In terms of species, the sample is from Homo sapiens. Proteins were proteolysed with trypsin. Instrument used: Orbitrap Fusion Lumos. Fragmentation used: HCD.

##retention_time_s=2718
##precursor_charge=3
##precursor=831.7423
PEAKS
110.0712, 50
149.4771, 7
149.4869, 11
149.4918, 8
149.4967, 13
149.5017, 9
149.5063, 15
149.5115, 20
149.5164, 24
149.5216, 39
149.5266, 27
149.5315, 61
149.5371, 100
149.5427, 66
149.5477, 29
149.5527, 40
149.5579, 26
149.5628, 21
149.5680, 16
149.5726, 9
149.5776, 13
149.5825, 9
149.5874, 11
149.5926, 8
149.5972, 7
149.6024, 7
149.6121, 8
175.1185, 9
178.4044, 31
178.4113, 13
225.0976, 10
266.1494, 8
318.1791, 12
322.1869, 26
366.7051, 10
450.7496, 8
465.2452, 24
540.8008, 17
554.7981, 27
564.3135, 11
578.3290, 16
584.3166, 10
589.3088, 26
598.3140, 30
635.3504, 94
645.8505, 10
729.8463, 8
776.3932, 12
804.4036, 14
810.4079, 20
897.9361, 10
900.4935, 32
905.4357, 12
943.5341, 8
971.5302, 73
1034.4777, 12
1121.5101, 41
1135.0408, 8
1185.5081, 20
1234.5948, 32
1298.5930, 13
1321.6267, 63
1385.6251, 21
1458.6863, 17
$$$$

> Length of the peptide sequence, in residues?
It contains 19 residues.

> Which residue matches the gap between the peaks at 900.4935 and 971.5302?
The difference is 71.0367, which corresponds to alanine (A), residue mass 71.0371.

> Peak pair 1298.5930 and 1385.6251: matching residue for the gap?
The distance between the peaks is 87.0321, which fits the residue mass of serine (S), 87.0320.

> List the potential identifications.
- [TMTpro]-C[Carbamidomethyl]LGPPAAHSLSEEM[Oxidation]ELEFR [99%]

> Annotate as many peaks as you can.
110.0712	Imm-H
175.1185	y1
266.1494	int(PPA)
322.1869	y2
465.2452	b1
554.7981	b8²⁺
564.3135	y4
578.3290	b2
589.3088	b9-H2O²⁺
598.3140	b9²⁺
635.3504	b3
645.8505	b10-H2O²⁺
776.3932	y6-CH4SO
810.4079	precursor-CH4SO³⁺
900.4935	b6
905.4357	y7-CH4SO
943.5341	a7
971.5302	b7
1034.4777	y8-CH4SO
1121.5101	y9-CH4SO
1185.5081	y9
1234.5948	y10-CH4SO
1298.5930	y10
1321.6267	y11-CH4SO
1385.6251	y11
1458.6863	y12-CH4SO